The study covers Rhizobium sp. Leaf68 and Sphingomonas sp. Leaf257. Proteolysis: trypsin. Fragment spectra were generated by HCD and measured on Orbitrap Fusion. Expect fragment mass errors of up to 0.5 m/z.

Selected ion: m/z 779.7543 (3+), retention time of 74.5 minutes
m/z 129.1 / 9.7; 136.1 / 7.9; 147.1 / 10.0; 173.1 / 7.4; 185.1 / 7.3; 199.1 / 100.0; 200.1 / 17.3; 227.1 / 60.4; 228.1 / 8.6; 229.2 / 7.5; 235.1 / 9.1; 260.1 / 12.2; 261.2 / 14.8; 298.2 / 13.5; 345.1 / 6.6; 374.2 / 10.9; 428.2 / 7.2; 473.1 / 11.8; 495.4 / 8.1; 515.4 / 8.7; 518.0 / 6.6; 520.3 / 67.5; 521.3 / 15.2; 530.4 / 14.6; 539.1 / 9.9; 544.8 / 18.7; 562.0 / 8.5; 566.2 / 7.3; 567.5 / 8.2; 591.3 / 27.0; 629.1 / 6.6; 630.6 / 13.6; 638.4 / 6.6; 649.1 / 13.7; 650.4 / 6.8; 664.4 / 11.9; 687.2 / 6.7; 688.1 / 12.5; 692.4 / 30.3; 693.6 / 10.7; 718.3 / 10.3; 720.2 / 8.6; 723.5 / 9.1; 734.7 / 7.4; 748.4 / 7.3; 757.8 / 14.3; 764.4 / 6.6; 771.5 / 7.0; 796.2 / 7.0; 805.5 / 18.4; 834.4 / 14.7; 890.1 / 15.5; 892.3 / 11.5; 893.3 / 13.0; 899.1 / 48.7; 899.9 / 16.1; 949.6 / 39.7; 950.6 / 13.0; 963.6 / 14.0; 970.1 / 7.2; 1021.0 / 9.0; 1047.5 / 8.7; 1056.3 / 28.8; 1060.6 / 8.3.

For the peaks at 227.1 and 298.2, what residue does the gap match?
That is a gap of 71.1, so it matches alanine (A) (residue mass 71.0).

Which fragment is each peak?
y1 at 147.1; y2 at 260.1; y4 at 520.3; y5 at 591.3; y6 at 692.4; y7 at 805.5; y9 at 949.6; y16+++ at 567.5; y17++ at 899.1; y20++ at 1021.0; y21++ at 1056.3; b2 at 227.1; b3 at 298.2; b7 at 638.4; b10++ at 495.4; b11 at 1060.6; b15++ at 723.5; y1-H2O at 129.1; y17-H2O++ at 890.1; a2 at 199.1; imm Y at 136.1; y4 isotope at 521.3; y6 isotope at 693.6; y9 isotope at 950.6

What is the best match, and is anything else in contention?
IIASGVPHDVAEAQGSLTAPYLK
P(correct): 99%

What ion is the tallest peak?
m/z 199.1 is identified as a2, representing the first 2 residues (II), charge 1+, minus CO.

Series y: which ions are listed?
y1, y2, y4, y5, y6, y7, y9, y16, y17, y20 and y21.

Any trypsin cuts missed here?
None.